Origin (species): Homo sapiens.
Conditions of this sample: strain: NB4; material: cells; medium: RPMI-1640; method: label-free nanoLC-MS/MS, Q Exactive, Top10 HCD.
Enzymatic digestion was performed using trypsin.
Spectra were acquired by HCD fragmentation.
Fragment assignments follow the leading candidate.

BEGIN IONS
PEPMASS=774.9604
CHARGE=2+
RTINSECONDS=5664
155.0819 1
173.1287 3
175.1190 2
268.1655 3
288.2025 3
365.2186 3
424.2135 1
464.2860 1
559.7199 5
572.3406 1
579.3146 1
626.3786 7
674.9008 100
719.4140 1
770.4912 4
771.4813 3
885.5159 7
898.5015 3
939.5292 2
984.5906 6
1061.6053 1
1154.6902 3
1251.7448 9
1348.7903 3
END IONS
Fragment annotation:
mz,ion
175.1190,y1
288.2025,y2
770.4912,y7
885.5159,y8
984.5906,y9
1154.6902,y11
1251.7448,y12
626.3786,y12(2+)
1348.7903,y13
674.9008,y13(2+)
173.1287,a2
155.0819,int PG
268.1655,int PGL
365.2186,int IPPG
464.2860,int PPGLV
579.3146,int PPGLVN(deam)
Proposed peptide: SIPPGLVN(deam)GLALQLR [95%]
Theoretical neutral mass: 1547.9035 Da | Precursor mass error: +1.8 ppm | Intensity explained: 90% | Bonds covered: 8 of 14 | From protein: BH3-interacting domain death agonist (BID, P55957) | Observed mass: 1547.906 Da | Residues the ladder does not order: S1-I2, G5-L6, G9-Q13